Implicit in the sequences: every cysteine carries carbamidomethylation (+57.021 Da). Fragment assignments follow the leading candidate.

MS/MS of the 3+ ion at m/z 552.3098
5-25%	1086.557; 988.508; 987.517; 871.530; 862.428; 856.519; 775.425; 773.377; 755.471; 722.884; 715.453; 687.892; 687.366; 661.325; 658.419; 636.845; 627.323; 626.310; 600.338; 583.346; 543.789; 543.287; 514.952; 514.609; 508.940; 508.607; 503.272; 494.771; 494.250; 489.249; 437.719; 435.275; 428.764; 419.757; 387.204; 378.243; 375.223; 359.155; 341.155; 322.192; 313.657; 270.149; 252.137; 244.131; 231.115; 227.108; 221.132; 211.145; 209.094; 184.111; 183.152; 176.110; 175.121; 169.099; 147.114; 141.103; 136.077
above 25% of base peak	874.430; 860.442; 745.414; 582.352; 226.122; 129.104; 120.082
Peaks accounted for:
y1: 175.121
y4: 489.249
y5: 626.310
y5++: 313.657
y6: 773.377
y7: 874.430
y7++: 437.719
y8: 987.517
y8++: 494.250
y9: 1086.557
y9++: 543.789
y11++: 636.845
y12++: 687.366
y13++: 722.884
y14+++: 514.609
b2: 211.145
a2: 183.152
internal PAT-H2O: 252.137
internal PAT: 270.149
imm. F: 120.082
First choice: LPATSVVITFHNEAR (confidence 0.99)
PTMs: none
Formula: C74H119N21O22
Precursor error: +14.3 ppm
Explained intensity: 28%
Backbone bonds with an ion: 11 of 14
Organism: Homo sapiens
Peptide ends: one end was not made by the enzyme

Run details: The sample originates from Homo sapiens. Human proximal tubular HK-2 cells were exposed to sodium oxalate (with sodium selenite also studied) to investigate oxalate-induced injury and ferroptosis by label-free proteomics. These runs hold untreated HK-2 cells and sodium oxalate-treated cells, three replicates each. Recorded for this sample: strain: HK-2; material: cells; treatment: sodium oxalate. Peptides were generated by digestion with trypsin. The peptide ions were fragmented by HCD; the mass spectrometer was Q Exactive.